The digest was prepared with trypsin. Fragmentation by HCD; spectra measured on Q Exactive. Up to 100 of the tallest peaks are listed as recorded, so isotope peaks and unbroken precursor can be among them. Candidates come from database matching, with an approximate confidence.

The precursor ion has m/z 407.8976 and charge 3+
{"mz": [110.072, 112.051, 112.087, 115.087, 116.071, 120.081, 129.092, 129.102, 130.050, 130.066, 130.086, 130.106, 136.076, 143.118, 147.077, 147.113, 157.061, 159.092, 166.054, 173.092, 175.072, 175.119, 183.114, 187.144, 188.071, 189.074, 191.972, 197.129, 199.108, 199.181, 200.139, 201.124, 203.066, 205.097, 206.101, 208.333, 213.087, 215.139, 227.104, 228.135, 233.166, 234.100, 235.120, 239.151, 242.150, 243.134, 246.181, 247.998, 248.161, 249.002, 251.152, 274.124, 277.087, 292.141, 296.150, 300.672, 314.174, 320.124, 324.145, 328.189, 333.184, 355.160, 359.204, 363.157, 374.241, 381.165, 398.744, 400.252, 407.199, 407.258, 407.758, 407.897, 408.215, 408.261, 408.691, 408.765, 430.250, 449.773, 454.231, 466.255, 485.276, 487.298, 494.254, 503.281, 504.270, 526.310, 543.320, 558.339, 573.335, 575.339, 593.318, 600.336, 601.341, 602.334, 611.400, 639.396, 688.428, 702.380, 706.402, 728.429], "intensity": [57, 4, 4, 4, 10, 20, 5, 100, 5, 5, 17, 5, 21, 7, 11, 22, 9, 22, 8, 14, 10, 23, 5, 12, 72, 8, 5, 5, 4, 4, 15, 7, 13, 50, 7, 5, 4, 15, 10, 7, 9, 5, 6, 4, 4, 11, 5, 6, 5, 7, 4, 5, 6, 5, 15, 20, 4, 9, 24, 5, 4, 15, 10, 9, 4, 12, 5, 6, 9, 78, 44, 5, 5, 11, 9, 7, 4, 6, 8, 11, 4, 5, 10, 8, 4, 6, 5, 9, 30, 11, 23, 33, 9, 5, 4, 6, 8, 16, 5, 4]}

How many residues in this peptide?
Number of residues: 10.

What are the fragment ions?
y1 at 147.113, y2 at 246.181, y3 at 374.241, y4 at 503.281, y5 at 600.336, y5^2 at 300.672, y6 at 728.429, y8^2 at 449.773, b2 at 324.145, b3 at 381.165, b4 at 494.254, y1-H2O at 129.102, y1-NH3 at 130.086, y4-H2O at 485.276, b3-H2O at 363.157, b6-NH3 at 702.380, a2 at 296.150, a4 at 466.255, precursor^3 at 407.897, int(PEQ) at 355.160, int(PEQV) at 454.231, H immonium at 110.072, W immonium at 159.092, y5+i at 601.341

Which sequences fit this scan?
{"HWGIKPEQVK": "99%"}

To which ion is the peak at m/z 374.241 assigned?
mz=374.241; ion=y3; description=the last 3 residues (QVK), charge 1+

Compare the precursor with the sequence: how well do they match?
Theoretical m/z = 407.8961, thus error = +3.6 ppm.

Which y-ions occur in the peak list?
y1, y2, y3, y4, y5, y6 and y8.

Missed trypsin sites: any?
No missed cleavages.